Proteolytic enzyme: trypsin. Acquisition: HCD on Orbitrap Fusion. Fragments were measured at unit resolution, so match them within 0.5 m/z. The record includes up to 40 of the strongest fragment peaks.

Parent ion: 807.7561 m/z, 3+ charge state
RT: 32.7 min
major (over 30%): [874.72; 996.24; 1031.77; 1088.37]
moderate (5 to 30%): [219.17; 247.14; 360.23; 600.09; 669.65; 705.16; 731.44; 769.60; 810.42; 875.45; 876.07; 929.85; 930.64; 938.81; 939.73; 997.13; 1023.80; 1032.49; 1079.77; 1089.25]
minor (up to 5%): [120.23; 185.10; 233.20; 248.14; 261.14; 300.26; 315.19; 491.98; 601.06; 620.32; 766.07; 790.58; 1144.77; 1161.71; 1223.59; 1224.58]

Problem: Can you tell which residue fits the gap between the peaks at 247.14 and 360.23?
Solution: The gap is 113.09, which matches leucine or isoleucine (L/I), residue mass 113.08.

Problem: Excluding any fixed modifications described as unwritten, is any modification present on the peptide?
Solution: Negative.

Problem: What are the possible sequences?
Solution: VFLADQPIEAPEEPRRNPQSK - very high

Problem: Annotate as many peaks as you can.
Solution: 120.23 = F immonium, 219.17 = a2, 247.14 = b2, 360.23 = b3, 491.98 = y8++, 669.65 = y11++, 705.16 = y12++, 769.60 = y13++, 874.72 = y15++, 929.85 = y16-H2O++ or y16-NH3++, 938.81 = y16++, 996.24 = y17++, 1031.77 = y18++, 1088.37 = y19++, 1161.71 = y20++, 1223.59 = y10-NH3, 1224.58 = y10-NH3 M+1

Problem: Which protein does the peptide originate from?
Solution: Utrophin (Utrn, E9Q6R7), residues 2623 to 2643; number of other genes with the same peptide: 1.

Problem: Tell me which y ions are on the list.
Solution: y8, y11, y12, y13, y15, y16, y17, y18, y19 and y20.

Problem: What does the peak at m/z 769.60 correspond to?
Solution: m/z 769.60 is labelled y13++, which refers to the last 13 residues (EAPEEPRRNPQSK), charge 2+.